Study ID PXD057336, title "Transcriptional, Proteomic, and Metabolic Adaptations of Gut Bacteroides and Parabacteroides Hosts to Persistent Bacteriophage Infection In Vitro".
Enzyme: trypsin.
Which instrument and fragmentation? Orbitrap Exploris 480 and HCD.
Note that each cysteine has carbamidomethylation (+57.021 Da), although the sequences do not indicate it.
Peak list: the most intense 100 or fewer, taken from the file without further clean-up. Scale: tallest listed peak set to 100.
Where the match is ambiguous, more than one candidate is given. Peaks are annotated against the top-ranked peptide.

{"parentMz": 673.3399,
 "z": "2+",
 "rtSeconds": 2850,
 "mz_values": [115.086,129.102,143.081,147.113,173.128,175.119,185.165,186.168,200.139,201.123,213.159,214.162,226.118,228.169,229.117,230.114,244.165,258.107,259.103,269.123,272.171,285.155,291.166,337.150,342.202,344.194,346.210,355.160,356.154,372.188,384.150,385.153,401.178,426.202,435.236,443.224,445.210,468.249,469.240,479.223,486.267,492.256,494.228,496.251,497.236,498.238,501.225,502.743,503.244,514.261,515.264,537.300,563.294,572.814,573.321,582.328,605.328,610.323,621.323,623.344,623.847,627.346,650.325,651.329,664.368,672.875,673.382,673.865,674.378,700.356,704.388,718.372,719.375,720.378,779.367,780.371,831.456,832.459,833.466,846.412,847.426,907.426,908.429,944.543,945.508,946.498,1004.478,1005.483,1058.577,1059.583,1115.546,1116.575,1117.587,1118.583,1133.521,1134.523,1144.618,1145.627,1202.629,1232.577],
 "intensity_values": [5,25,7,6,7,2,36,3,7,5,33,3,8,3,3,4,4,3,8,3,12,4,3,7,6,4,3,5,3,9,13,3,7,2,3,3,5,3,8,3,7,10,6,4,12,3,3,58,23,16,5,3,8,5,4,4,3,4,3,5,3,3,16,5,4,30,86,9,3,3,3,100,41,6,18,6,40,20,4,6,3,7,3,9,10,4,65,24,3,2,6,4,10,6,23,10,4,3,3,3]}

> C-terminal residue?
Arginine (R).

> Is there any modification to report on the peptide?
No, none.

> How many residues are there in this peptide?
Peptide length = 12 residues.

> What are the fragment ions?
- y1, 175.119
- y2, 272.171
- y3, 435.236
- y4, 492.256
- y5, 563.294
- y6, 650.325
- y7, 779.367
- y8, 907.426
- y9, 1004.478
- y9²⁺, 502.743
- y10, 1133.521
- b2, 213.159
- b3, 342.202
- y8-H2O²⁺, 445.210
- y9-NH3²⁺, 494.228
- a2, 185.165
- EPQ-H2O internal, 337.150
- EPQ internal, 355.160
- a2 isotope, 186.168
- b2 isotope, 214.162
- y9²⁺ isotope, 503.244
- y6 isotope, 651.329
- y7 isotope, 780.371
- y8 isotope, 908.429
- y9 isotope, 1005.483
- y10 isotope, 1134.523

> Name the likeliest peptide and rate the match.
#1 IVEPQESAGYPR | 0.99
Looks chimeric with: AASGNIIPSSTGAAK, 2+, precursor 672.85. Ions: b2 143.081, y1 147.113, b3 230.114, y4 346.210, b5 401.178, b6 514.261, y7 621.323, b7 627.346, y8 718.372, y9 831.456, y10 944.543, y11 1058.577, y13 1202.629